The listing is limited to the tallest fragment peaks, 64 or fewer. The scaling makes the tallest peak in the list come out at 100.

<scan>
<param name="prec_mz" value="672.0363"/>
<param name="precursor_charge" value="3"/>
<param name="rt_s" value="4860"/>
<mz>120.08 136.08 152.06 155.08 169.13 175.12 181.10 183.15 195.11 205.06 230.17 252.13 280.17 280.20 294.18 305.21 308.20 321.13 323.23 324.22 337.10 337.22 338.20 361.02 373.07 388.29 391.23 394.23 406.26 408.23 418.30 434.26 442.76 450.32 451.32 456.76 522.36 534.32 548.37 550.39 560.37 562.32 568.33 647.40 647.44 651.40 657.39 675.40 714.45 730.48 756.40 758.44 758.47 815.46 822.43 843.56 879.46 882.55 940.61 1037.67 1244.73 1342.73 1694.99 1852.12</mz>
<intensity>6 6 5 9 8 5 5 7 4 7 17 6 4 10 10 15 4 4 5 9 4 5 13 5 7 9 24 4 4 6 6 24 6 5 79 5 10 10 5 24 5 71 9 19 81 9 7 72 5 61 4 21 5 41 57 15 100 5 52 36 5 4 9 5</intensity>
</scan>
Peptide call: (tmtpro)-EQIM(ox)GPPIT(ph)PVK(tmtpro) (near certain)
Chemical formula: C75[13C]14H151N16[15N]4O27PS; Error: +0.2 ppm; Cleavages seen: 8 of 11; From protein: Deoxynucleoside triphosphate triphosphohydrolase SAMHD1 (Samhd1, Q60710); Neutral mass: 2013.087 Da; Order not shown by the fragments: P6-T9
Fragment matches:
internal GP	155.08
internal PP	195.11
internal M(ox)G	205.06
internal GPP	252.13
cleaved tag	305.21
internal PPI	308.20
y(3)^2	324.22
a(1)	406.26
b(1)	434.26
y(1)	451.32
a(2)	534.32
y(2)	550.39
b(2)	562.32
y(7)^2	568.33
a(3)	647.40
y(3)	647.44
b(3)-H2O	657.39
b(3)	675.40
y(4)-H3PO4	730.48
b(4)-CH4SO	758.44
b(5)-CH4SO	815.46
b(4)	822.43
y(5)-H3PO4	843.56
b(5)	879.46
y(6)-H3PO4	940.61
y(7)-H3PO4	1037.67

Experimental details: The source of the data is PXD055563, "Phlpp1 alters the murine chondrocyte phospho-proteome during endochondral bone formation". Sample origin: Mus musculus. Digestion enzyme: trypsin. Instrument | Orbitrap Fusion Lumos.